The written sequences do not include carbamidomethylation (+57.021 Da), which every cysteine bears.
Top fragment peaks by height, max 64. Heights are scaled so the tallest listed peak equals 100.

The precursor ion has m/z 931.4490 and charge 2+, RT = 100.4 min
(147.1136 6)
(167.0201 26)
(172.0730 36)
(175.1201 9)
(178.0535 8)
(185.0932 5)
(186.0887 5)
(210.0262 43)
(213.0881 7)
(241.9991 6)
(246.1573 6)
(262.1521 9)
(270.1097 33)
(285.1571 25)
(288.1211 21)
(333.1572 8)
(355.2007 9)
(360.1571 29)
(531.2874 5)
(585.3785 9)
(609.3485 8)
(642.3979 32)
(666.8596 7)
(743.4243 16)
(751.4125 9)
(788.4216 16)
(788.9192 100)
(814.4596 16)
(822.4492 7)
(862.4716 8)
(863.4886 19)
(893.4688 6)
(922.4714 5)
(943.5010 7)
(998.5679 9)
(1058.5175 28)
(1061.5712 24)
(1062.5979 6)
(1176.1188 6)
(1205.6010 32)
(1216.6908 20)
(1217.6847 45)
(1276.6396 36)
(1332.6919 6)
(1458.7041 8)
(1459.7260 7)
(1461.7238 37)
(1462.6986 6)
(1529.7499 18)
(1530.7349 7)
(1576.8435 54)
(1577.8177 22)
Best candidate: ASEIGQAFDEAGQQLAAR
Confidence: fairly confident
Formula: C78H124N24O29; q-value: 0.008; Observed mass: 1860.883 Da
Annotation: y_1 = 175.1201, y_2 = 246.1573, b_3-18 = 270.1097, b_3 = 288.1211, y_7 = 743.4243, y_8 = 814.4596, y_9 = 943.5010, y_11 = 1205.6010, y_12 = 1276.6396, y_14 = 1461.7238

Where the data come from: For digestion, trypsin was used. Tandem mass spectra were obtained on Q Exactive.